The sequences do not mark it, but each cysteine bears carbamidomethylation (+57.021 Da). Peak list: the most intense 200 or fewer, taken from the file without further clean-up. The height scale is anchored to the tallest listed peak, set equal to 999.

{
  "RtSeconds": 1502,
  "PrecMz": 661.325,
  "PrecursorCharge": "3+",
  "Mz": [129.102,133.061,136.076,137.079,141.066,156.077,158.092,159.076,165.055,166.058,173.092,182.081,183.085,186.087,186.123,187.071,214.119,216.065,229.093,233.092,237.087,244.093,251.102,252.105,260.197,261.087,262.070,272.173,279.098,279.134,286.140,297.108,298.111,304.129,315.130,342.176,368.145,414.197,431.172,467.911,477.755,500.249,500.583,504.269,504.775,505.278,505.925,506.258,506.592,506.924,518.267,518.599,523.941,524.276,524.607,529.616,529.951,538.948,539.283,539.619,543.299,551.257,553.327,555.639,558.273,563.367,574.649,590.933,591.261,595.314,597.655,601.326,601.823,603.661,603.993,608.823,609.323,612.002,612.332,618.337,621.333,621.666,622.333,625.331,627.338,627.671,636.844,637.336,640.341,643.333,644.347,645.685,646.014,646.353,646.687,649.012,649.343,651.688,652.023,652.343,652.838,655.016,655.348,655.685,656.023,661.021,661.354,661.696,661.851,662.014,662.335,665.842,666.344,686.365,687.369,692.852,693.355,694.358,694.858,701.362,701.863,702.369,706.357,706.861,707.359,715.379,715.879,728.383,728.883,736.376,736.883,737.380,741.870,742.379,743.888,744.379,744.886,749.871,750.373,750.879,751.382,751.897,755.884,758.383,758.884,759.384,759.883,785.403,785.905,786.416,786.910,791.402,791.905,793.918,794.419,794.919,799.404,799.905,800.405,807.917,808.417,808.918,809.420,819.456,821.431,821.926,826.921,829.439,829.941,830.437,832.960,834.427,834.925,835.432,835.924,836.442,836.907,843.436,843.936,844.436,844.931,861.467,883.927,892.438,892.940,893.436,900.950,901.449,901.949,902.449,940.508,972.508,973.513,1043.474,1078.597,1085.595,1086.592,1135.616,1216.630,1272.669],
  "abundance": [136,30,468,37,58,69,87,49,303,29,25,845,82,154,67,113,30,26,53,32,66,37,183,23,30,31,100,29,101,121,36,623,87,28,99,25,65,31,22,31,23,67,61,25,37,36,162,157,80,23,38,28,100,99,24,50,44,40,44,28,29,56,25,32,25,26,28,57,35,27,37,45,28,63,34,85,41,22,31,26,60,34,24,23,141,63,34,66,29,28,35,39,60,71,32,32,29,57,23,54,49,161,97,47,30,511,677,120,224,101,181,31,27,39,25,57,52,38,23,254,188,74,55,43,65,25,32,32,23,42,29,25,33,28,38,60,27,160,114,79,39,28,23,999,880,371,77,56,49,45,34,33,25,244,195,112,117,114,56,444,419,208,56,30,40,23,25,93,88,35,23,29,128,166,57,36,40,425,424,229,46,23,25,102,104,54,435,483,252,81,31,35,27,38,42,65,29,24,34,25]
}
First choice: NAEVHRKHIMGQNVADY - 99%
Modifications: none | Elemental formula: C84H132N28O26S | Calculated monoisotopic mass: 1980.9588 Da | Intensity explained: 57% | Backbone bonds with an ion: 14 of 16 | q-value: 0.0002 | Observed mass: 1980.953 Da | Order not fixed by the main ion series: N1-A2, K7-H8
What each peak is: 182.081: y1, 297.108: y2, 368.145: y3, 834.427: y14^2+, 186.087: b2, 315.130: b3, 414.197: b4, 551.257: b5, 707.359: b6, 972.508: b8, 1085.595: b9, 543.299: b9^2+, 1216.630: b10, 608.823: b10^2+, 637.336: b11^2+, 701.362: b12^2+, 758.383: b13^2+, 807.917: b14^2+, 843.436: b15^2+, 900.950: b16^2+, 279.098: y2-H2O, 477.755: b8-H2O^2+, 692.852: b12-NH3^2+, 749.871: b13-NH3^2+, 799.404: b14-NH3^2+, 834.925: b15-NH3^2+, 892.438: b16-NH3^2+, 158.092: a2, 159.076: AD-CO internal, 186.123: NV-CO internal, 187.071: AD internal, 214.119: NV internal, 286.140: VAD internal, 342.176: QNV internal, 431.172: MGQN internal, 136.076: imm(Y), 137.079: imm(Y) M+1, 183.085: y1 M+1, 298.111: y2 M+1, 609.323: b10^2+ M+1, 693.355: b12-NH3^2+ M+1, 701.863: b12^2+ M+1, 702.369: b12^2+ M+2, 750.373: b13-NH3^2+ M+1, 750.879: b13-NH3^2+ M+2, 751.382: b13-NH3^2+ M+3, 758.884: b13^2+ M+1, 759.384: b13^2+ M+2, 759.883: b13^2+ M+3, 799.905: b14-NH3^2+ M+1, 800.405: b14-NH3^2+ M+2, 808.417: b14^2+ M+1, 808.918: b14^2+ M+2, 809.420: b14^2+ M+3, 835.432: b15-NH3^2+ M+1, 843.936: b15^2+ M+1, 844.436: b15^2+ M+2, 844.931: b15^2+ M+3, 892.940: b16-NH3^2+ M+1, 893.436: b16-NH3^2+ M+2, 901.449: b16^2+ M+1, 901.949: b16^2+ M+2, 902.449: b16^2+ M+3, 973.513: b8 M+1, 1086.592: b9 M+1

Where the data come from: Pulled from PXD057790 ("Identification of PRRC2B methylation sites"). The material is from Homo sapiens. Anti-HA immunoprecipitation from HEK 293T cells; S-trap digestion with chymotrypsin, reduction and alkylation, Oasis HLB cleanup; nanoAcquity nanoLC on Q Exactive Plus, DDA Top10; Proteome Discoverer search for arginine methylation. The sample: strain: HEK 293T; extract: chymotrypsin digest. The proteins were cleaved with chymotrypsin. Acquired with HCD fragmentation.